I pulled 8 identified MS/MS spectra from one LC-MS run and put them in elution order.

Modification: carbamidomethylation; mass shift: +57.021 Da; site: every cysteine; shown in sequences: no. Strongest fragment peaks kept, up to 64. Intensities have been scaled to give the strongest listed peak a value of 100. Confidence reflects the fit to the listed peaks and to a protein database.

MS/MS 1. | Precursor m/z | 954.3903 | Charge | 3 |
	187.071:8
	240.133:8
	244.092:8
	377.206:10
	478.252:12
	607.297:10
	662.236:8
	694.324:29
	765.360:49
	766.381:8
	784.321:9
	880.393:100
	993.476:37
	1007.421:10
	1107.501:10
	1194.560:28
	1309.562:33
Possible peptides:
1. EKDSTSGDGESDTGGEDSNLDASETTEK: 90%
Peak assignments: 377.206 y3 | 478.252 y4 | 607.297 y5 | 694.324 y6 | 765.360 y7 | 880.393 y8 | 993.476 y9 | 1107.501 y10 | 1194.560 y11 | 1309.562 y12 | 240.133 b2-18 | 187.071 internal-GE | 244.092 internal-GGE

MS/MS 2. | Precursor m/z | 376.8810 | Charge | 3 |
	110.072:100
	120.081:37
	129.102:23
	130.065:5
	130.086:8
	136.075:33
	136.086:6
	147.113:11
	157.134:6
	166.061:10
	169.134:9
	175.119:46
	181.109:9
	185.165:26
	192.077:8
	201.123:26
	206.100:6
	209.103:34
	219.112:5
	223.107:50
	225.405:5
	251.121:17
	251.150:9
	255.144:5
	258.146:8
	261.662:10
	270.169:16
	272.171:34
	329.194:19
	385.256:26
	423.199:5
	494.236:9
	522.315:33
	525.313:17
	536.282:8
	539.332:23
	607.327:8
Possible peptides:
1. AHADVLHIPR: 99%
Peak assignments: 175.119 y1 | 272.171 y2 | 385.256 y3 | 522.315 y4 | 261.662 y4^2+ | 209.103 b2 | 494.236 b5 | 607.327 b6 | 255.144 y2-17 | 181.109 a2 | 251.150 internal-LH | 423.199 internal-HADV | 110.072 imm H

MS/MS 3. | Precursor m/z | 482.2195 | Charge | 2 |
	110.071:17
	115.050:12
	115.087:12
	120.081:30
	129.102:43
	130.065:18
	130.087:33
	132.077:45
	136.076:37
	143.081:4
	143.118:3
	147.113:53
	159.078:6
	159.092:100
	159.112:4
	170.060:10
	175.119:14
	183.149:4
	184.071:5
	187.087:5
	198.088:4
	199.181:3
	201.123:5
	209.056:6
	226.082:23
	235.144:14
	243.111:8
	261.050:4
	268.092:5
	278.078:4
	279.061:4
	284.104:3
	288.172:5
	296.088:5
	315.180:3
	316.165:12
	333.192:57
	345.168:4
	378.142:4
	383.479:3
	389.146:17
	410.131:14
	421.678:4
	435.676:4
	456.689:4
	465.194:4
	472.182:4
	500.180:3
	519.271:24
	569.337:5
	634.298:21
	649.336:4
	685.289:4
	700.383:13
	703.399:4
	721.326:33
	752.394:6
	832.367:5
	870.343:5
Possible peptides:
1. NQSDWWK: 99%
Peak assignments: 147.113 y1 | 333.192 y2 | 519.271 y3 | 634.298 y4 | 721.326 y5 | 243.111 b2 | 129.102 y1-18 | 130.087 y1-17 | 315.180 y2-18 | 316.165 y2-17 | 832.367 y6-17 | 226.082 b2-17 | 389.146 internal-SDW | 159.092 imm W

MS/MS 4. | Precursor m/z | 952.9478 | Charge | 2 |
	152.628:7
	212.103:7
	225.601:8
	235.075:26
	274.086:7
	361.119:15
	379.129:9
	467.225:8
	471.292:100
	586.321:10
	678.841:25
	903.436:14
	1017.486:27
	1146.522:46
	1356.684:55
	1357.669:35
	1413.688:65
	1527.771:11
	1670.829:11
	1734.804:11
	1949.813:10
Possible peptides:
1. SM(ox)GSLGPIENTSEDPNLK: 99%
Peak assignments: 471.292 y4 | 586.321 y5 | 903.436 y8 | 1017.486 y9 | 1146.522 y10 | 678.841 y12^2+ | 1413.688 y13 | 1670.829 y16 | 235.075 b2 | 379.129 b4 | 274.086 b3-18 | 361.119 b4-18 | 212.103 internal-PN

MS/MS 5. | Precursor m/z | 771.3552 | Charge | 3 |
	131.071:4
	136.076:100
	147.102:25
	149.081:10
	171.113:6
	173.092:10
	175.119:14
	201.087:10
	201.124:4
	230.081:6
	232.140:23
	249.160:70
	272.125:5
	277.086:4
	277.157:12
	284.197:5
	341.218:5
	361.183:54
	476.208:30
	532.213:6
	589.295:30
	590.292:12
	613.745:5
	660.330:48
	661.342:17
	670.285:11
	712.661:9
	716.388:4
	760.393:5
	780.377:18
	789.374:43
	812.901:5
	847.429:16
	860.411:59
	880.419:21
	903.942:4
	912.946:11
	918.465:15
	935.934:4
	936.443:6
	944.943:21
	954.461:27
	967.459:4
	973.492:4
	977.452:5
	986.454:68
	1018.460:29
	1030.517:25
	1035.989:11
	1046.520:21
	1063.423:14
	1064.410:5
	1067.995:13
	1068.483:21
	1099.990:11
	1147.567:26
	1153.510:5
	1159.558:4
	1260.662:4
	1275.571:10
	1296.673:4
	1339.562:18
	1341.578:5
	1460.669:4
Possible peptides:
1. LYM(ox)EARPM(ox)EEGLAEAIDEGR: 99%
Peak assignments: 175.119 y1 | 232.140 y2 | 361.183 y3 | 476.208 y4 | 589.295 y5 | 660.330 y6 | 789.374 y7 | 860.411 y8 | 973.492 y9 | 1030.517 y10 | 1159.558 y11 | 880.419 y16^2+ | 944.943 y17^2+ | 1018.460 y18^2+ | 1099.990 y19^2+ | 277.157 b2 | 780.377 b6 | 1153.510 b9 | 1339.562 b11 | 670.285 b11^2+ | 912.946 y17-64^2+ | 935.934 y17-18^2+ | 986.454 y18-64^2+ | 1067.995 y19-64^2+ | 1275.571 b11-64 | 249.160 a2 | 171.113 internal-GL | 173.092 internal-EA-28 | 201.087 internal-EA | 272.125 internal-AEA | 277.086 internal-M(ox)E | 136.076 imm Y | 936.443 y17-18^2+ iso1

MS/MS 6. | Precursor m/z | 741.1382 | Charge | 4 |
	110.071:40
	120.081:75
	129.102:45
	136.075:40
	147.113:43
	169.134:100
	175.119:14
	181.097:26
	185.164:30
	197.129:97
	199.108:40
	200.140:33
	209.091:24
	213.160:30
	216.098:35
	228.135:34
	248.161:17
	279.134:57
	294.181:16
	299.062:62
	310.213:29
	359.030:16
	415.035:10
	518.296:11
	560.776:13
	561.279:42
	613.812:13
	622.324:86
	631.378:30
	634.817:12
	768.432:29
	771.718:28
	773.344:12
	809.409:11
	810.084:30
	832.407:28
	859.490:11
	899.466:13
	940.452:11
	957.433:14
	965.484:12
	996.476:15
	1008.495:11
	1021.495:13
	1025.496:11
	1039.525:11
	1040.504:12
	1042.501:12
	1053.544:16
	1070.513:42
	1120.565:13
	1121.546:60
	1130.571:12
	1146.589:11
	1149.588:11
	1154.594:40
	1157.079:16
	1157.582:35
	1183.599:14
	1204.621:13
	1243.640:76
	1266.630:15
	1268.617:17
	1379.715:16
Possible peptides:
1. EPIPVLPTVHYNMGGIPTNYHGQVVTK: 90%
Peak assignments: 147.113 y1 | 248.161 y2 | 631.378 y6 | 768.432 y7 | 1146.589 y10 | 1243.640 y11 | 622.324 y11^2+ | 1008.495 y18^2+ | 1157.079 y21^2+ | 771.718 y21^3+ | 809.409 y22^3+ | 129.102 y1-18 | 613.812 y11-17^2+ | 1204.621 y22-18^2+ | 209.091 b2-18 | 518.296 b5-18 | 899.466 b17-18^2+ | 199.108 a2 | 228.135 internal-GGI | 310.213 internal-IPV | 110.071 imm H | 136.075 imm Y | 1157.582 y21^2+ iso1

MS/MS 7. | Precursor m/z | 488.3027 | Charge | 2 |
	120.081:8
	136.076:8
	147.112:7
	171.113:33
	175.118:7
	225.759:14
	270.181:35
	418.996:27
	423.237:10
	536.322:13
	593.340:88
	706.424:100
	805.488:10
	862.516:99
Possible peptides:
1. IGVLGLFTR: 99%
Peak assignments: 175.118 y1 | 423.237 y3 | 536.322 y4 | 593.340 y5 | 706.424 y6 | 805.488 y7 | 862.516 y8 | 171.113 b2 | 270.181 b3 | 120.081 imm F

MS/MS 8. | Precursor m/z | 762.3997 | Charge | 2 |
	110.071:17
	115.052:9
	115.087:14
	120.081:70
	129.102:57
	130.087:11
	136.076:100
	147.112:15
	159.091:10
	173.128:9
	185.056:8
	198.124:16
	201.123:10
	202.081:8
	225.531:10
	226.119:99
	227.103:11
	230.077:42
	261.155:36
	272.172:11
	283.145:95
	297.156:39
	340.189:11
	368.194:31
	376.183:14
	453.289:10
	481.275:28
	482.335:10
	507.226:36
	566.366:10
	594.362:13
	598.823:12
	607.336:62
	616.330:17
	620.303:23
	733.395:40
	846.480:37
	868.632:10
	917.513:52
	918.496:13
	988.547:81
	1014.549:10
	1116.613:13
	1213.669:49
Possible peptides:
1. YFPQAALLLMDNK: 99%
Peak assignments: 147.112 y1 | 261.155 y2 | 376.183 y3 | 507.226 y4 | 620.303 y5 | 733.395 y6 | 846.480 y7 | 917.513 y8 | 988.547 y9 | 1116.613 y10 | 1213.669 y11 | 607.336 y11^2+ | 129.102 y1-18 | 130.087 y1-17 | 598.823 y11-17^2+ | 283.145 a2 | 198.124 internal-PQ-28 | 202.081 internal-DN-28 | 226.119 internal-PQ | 230.077 internal-DN | 297.156 internal-PQA | 368.194 internal-PQAA | 481.275 internal-PQAAL | 594.362 internal-PQAALL | 120.081 imm F | 136.076 imm Y

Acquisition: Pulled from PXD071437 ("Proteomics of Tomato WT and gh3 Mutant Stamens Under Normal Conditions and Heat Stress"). Sample species: Solanum lycopersicum. Sample conditions: strain: Micro-Tom; material: stamens from 10 mm floral buds. The peptides result from digestion with trypsin. The instrument was Q Exactive.